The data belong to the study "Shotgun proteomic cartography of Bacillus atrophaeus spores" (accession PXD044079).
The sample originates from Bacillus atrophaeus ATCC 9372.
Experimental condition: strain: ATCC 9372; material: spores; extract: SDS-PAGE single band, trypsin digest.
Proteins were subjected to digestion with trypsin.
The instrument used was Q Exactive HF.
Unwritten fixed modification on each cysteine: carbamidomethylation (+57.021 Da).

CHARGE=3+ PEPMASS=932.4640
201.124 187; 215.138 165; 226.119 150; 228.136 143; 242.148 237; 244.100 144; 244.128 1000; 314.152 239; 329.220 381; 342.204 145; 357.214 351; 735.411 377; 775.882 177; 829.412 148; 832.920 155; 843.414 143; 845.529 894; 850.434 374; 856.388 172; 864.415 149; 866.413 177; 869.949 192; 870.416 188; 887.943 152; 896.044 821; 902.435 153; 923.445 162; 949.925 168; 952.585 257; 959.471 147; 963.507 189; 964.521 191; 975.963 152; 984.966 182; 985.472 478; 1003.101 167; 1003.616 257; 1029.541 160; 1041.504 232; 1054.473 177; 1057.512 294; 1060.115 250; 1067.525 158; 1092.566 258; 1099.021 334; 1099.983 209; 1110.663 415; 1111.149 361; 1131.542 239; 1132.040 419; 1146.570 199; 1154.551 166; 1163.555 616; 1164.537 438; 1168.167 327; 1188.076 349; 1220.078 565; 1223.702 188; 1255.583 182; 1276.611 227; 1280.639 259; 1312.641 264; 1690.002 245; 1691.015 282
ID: TAAILEDLTEEQM[+15.9949]NKEIDLTAAFGR
Estimated confidence: 0.90
Theoretical neutral mass: 2794.3695 Da
Intensity explained: 38%
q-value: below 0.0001
Protein: DinB family protein (BATR1942_03850, A0ABN3Z924)
Protein positions: 89-113
Organism: Bacillus atrophaeus
Assignments:
226.12,b3-H2O
244.13,b3
329.22,a4
357.21,b4
735.41,y7
843.41,b15-H2O^2
850.43,y8
963.51,y9
975.96,y17-H2O^2
984.97,y17^2
1041.50,y18^2
1092.57,y10
1099.02,y19^2
1131.54,y20-CH4SO^2
1132.04,y20-CH4SO^2 isotope
1154.55,y20-H2O^2
1163.56,y20^2
1188.08,y21-CH4SO^2
1220.08,y21^2
1276.61,y22^2